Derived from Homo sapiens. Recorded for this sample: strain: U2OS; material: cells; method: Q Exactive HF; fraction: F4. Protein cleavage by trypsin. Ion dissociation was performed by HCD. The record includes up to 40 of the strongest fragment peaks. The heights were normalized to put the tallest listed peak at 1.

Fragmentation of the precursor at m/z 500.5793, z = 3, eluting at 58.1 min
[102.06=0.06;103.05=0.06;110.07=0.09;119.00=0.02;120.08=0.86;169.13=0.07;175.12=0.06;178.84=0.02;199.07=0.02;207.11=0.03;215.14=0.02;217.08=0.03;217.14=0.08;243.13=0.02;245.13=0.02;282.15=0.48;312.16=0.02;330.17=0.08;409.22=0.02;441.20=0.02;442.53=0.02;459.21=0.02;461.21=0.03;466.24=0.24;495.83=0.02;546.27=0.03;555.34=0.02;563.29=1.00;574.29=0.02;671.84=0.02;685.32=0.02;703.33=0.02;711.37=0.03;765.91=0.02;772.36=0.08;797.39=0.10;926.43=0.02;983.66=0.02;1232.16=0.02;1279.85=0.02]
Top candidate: LMSELESFPGSFR
Match confidence: 99%
Mods: none; Theoretical neutral mass: 1498.7126 Da; Mass error: +2.3 ppm; Intensity explained: 88%; Backbone bonds with an ion: 8 of 12; Taxon: Homo sapiens; Order not shown by the fragments: L1-M2, S3-E4, S7-F8, S11-F12
Fragment ions:
[102.06=0.06 Imm-E;103.05=0.06 ?;110.07=0.09 ?;119.00=0.02 ?;120.08=0.86 Imm-F;169.13=0.07 ?;175.12=0.06 y1;178.84=0.02 ?;199.07=0.02 internal SE-H2O;207.11=0.03 ?;215.14=0.02 internal EL-CO;217.08=0.03 internal SE;217.14=0.08 a2;243.13=0.02 internal EL;245.13=0.02 b2;282.15=0.48 y5(2+);312.16=0.02 internal SEL-H2O;330.17=0.08 internal SEL;409.22=0.02 y3;441.20=0.02 ?;442.53=0.02 ?;459.21=0.02 internal SELE;461.21=0.03 b4;466.24=0.24 y4;495.83=0.02 ?;546.27=0.03 y5-NH3;555.34=0.02 ?;563.29=1.00 y5;574.29=0.02 b5;671.84=0.02 ?;685.32=0.02 b6-H2O;703.33=0.02 b6;711.37=0.03 ?;765.91=0.02 ?;772.36=0.08 b7-H2O;797.39=0.10 y7;926.43=0.02 y8;983.66=0.02 ?;1232.16=0.02 ?;1279.85=0.02 ?]